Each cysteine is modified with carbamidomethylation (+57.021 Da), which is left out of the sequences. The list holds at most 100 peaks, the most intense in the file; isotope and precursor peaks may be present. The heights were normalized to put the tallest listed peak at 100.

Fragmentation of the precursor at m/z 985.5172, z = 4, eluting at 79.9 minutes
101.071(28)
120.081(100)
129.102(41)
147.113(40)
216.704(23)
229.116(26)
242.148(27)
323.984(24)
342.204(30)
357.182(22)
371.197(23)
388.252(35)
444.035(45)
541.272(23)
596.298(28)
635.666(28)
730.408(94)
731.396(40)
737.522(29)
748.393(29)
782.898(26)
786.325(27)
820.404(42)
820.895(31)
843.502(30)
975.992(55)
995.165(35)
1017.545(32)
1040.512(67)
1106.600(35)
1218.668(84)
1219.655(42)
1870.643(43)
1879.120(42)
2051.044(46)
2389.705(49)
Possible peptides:
  RVDYITGKEEVTTM[Oxidation]PTIQLEDTALIDFINEVQLK | 0.90
Modifications: oxidation on M14
Formula: C174H284N42O59S
Precursor error: +4.1 ppm
Explained intensity: 46%
Bonds covered: 10 of 33
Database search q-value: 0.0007
From protein: 5'-nucleotidase, C-terminal domain protein (Modular protein) (FUT82_02800, A0A0B7GW18)
Marked peaks:
120.081  b2-NH3++
730.408  y6
1218.668  y10
975.992  b17++
820.404  b14++
129.102  y1-H2O
147.113  y1
388.252  y3
342.204  LID internal
843.502  y7
748.393  b6
101.071  imm(Q)
596.298  b10++
371.197  b3

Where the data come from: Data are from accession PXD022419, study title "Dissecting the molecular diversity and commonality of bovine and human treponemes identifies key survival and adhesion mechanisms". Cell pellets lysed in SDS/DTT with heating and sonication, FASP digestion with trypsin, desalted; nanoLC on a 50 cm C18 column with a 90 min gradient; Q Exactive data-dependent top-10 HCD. Sample details: material: cell pellet. Peptides were generated by digestion with trypsin. The measurements were made on Q Exactive.